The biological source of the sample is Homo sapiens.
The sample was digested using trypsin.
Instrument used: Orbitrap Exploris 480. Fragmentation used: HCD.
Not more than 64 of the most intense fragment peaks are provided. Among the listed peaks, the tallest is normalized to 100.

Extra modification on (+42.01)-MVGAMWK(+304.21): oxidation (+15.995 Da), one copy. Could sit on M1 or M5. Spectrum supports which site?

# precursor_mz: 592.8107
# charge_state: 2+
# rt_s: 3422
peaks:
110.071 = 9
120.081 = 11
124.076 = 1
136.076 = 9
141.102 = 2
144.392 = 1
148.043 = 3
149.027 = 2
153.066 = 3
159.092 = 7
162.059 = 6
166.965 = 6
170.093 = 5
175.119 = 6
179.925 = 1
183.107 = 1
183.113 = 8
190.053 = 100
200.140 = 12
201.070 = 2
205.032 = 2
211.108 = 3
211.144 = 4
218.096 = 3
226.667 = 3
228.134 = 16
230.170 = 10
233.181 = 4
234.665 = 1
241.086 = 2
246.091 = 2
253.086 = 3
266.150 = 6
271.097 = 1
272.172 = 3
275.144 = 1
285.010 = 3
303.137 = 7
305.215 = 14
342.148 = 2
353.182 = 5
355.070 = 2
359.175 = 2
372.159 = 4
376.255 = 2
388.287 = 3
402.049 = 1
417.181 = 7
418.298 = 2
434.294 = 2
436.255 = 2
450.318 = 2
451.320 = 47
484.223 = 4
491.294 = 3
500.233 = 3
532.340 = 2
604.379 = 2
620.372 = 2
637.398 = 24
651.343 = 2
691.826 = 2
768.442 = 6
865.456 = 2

b1 at 190.053, b4 at 417.181 and y3 at 768.442: consistent with M1, not with M5. M1 bears the modification, and the peptide is (+42.01)-M(+15.99)VGAMWK(+304.21).

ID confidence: 95%
Ion assignments: 159.092 -> Imm-W, 162.059 -> a1, 190.053 -> b1, 228.134 -> int VGA, 305.215 -> tag ion, 353.182 -> b4-CH4SO, 359.175 -> int VGAM, 417.181 -> b4, 434.294 -> y1-NH3, 451.320 -> y1, 484.223 -> b5-CH4SO, 620.372 -> y2-NH3, 637.398 -> y2, 768.442 -> y3